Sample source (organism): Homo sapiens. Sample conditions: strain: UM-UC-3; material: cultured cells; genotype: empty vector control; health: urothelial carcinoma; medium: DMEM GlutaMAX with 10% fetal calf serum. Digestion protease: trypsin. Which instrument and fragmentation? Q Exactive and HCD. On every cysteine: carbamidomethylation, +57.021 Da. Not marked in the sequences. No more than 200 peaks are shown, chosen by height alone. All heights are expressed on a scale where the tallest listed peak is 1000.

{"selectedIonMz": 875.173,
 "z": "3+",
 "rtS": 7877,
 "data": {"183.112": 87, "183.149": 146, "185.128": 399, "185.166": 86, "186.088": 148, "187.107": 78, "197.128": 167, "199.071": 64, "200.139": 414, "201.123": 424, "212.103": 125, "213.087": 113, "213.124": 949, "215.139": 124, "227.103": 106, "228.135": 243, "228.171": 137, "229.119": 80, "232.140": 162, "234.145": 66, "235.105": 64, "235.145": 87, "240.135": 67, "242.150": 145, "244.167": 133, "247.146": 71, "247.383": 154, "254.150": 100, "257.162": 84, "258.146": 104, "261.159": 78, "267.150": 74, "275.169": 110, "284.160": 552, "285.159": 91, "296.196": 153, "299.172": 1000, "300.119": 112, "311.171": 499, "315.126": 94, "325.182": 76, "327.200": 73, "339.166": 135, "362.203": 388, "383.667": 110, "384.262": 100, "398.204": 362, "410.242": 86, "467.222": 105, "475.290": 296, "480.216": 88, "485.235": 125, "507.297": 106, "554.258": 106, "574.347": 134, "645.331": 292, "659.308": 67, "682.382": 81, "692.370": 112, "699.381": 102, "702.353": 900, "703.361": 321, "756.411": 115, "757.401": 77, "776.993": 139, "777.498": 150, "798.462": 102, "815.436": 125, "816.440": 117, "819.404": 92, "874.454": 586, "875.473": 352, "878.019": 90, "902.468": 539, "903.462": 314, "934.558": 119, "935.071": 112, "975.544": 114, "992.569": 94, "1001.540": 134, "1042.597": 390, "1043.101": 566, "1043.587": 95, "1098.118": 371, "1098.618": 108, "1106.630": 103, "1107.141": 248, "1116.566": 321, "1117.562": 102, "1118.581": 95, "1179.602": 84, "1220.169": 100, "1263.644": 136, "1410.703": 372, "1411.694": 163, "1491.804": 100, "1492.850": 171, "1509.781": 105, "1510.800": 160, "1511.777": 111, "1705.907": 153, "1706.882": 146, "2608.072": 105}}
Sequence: IANLQTDLSDGLRLIALLEVLSQK
Estimated confidence: very high, 99%
Bond coverage: 13 of 23
Source protein: Filamin-A (FLNA, P21333)
Species: Homo sapiens
Order not shown by the fragments: I1-A2, T6-D7, S9-D10, G11-R13, I15-E19, Q23-K24
Peak assignments: 185.128: b2; 257.162: y2-H2O; 258.146: y2-NH3; 275.169: y2; 299.172: b3; 362.203: y3; 475.290: y4; 574.347: y5; 699.381: b13(2+); 776.993: y14(2+); 777.498: y14(2+) 13C; 798.462: y7-H2O; 878.019: y16(2+); 934.558: y17(2+); 1042.597: y19(2+); 1043.101: y19(2+) 13C; 1098.118: y20-NH3(2+); 1098.618: y20-NH3(2+) 13C; 1106.630: y20(2+); 1107.141: y20(2+) 13C; 1220.169: y22(2+); 1510.800: b14